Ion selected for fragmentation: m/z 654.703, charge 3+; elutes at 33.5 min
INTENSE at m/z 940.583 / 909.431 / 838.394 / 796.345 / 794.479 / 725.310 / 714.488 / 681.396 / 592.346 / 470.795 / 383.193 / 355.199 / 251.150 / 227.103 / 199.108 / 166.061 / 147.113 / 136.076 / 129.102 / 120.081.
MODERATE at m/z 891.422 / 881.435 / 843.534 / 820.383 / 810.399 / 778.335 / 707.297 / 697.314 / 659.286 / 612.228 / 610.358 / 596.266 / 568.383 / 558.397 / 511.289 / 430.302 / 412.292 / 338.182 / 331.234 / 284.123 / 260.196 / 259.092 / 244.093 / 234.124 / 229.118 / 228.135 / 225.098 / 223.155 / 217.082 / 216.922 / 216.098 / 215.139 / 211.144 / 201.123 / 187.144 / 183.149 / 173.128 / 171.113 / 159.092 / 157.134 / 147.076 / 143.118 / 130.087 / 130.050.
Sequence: IHSEEELAIPEGVKVAIK
Confidence in the match: 99%
Elemental formula: C88H148N22O28
Bond coverage: 14 of 17
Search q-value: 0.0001
Protein match: Ribosomal protein L6 (AA0117_g6418, A0A177DJV1)
Cleavage: one end was not made by the enzyme
Fragment annotation: y1-H2O+ at 129.102, y1-NH3+ at 130.087, int. VA-CO at 143.118, y1+ at 147.113, int. VA at 171.113, int. IP-CO at 183.149, int. PE-CO at 199.108, int. IP at 211.144, int. SE at 217.082, a2+ at 223.155, int. HS at 225.098, int. PE at 227.103, b2+ at 251.150, int. EE at 259.092, y2+ at 260.196, int. PEG at 284.123, y3+ at 331.234, b3+ at 338.182, int. PEGV at 383.193, y4-H2O+ at 412.292, y4+ at 430.302, y9++ at 470.795, int. PEGVK at 511.289, y5+ at 558.397, b5+ at 596.266, int. PEGVKV at 610.358, a6+ at 697.314, b6-H2O+ at 707.297, y7+ at 714.488, b6+ at 725.310, a7+ at 810.399, b7-H2O+ at 820.383, b7+ at 838.394, y8+ at 843.534, a8+ at 881.435, b8-H2O+ at 891.422, b8+ at 909.431, y9+ at 940.583

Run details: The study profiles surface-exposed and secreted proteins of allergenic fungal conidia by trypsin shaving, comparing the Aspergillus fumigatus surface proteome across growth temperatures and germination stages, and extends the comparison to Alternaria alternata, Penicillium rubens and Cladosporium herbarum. Recorded for this sample: organism: Alternaria alternata; material: resting conidia. Digestion enzyme: trypsin. Instrument: Q Exactive.